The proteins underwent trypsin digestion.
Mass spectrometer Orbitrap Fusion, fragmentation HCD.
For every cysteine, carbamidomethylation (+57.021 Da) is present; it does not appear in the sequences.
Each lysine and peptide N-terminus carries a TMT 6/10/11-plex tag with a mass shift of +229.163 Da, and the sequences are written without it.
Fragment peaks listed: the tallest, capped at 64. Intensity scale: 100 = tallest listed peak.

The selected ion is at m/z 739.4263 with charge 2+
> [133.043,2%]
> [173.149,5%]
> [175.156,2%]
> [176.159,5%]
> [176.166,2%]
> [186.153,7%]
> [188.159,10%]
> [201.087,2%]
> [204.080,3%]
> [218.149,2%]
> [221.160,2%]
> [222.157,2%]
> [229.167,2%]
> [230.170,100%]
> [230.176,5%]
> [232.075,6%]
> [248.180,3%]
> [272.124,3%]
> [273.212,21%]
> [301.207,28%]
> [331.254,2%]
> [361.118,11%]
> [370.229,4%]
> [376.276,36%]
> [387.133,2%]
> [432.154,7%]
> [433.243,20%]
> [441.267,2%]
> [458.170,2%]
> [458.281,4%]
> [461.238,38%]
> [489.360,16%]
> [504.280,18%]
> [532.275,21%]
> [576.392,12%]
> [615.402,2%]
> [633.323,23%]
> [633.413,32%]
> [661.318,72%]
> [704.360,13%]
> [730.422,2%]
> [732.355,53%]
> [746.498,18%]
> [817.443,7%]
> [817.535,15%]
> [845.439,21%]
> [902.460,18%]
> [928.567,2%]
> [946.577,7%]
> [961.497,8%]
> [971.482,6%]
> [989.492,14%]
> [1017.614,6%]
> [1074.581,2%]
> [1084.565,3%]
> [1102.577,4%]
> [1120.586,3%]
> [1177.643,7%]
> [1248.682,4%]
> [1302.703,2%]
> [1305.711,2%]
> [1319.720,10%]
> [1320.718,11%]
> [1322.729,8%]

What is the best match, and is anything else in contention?
- ACAEALGSLK (prob. 0.99)

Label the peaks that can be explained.
230.170	cleaved tag
661.318	b4
732.355	b5
461.238	b2
376.276	y1
633.413	y4
301.207	b1
633.323	a4
273.212	a1
845.439	b6
532.275	b3
433.243	a2
902.460	b7
504.280	a3
746.498	y5
489.360	y2
817.535	y6
989.492	b8
704.360	a5
576.392	y3
361.118	internal CAE
961.497	a8
817.443	a6
432.154	internal CAEA
1177.643	y9
946.577	y7
971.482	b8-H2O
232.075	internal CA
1017.614	y8
1102.577	b9
272.124	internal AEA
204.080	internal CA-CO
1084.565	b9-H2O
201.087	internal AE
1074.581	a9
730.422	precursor-H2O 2+
133.043	C(cam) immonium
928.567	y7-H2O
615.402	y4-H2O